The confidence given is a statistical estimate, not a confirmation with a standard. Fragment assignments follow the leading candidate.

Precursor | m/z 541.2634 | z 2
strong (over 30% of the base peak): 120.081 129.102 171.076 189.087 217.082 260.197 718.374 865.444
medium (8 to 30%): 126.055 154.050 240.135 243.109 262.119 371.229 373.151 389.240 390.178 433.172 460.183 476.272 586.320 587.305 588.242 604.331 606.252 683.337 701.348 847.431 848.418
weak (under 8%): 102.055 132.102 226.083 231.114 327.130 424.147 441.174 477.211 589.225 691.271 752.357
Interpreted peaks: 132.102 = y1 +I, 260.197 = y2 +K, 389.240 = y3 +E, 476.272 = y4 +S, 604.331 = y5 +Q, 718.374 = y6 +N, 865.444 = y7 +F, 217.082 = b2 +SE, 606.252 = b5 +FNQ, 371.229 = y3-18, 586.320 = y5-18, 587.305 = y5-17, 701.348 = y6-17, 847.431 = y7-18, 848.418 = y7-17, 460.183 = b4-18, 588.242 = b5-18, 589.225 = b5-17, 189.087 = a2, 243.109 = internal NQ, 262.119 = internal FN, 390.178 = internal FNQ, 477.211 = internal FNQS, 102.055 = E immonium, 120.081 = F immonium
Best match: SEFNQSEKI
Chance of being right: 99%
Chemical formula: C46H72N12O18 | Monoisotopic mass: 1080.5088 Da | Explained intensity: 72% | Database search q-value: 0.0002 | From protein: Zinc finger protein 426 (ZNF426, Q9BUY5) | Position in protein: 197-205 | Measured neutral mass: 1080.512 Da

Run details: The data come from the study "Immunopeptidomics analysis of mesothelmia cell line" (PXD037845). Species of origin: Homo sapiens. Note that the peptides were measured with no protease digestion. Instrument = Orbitrap Fusion.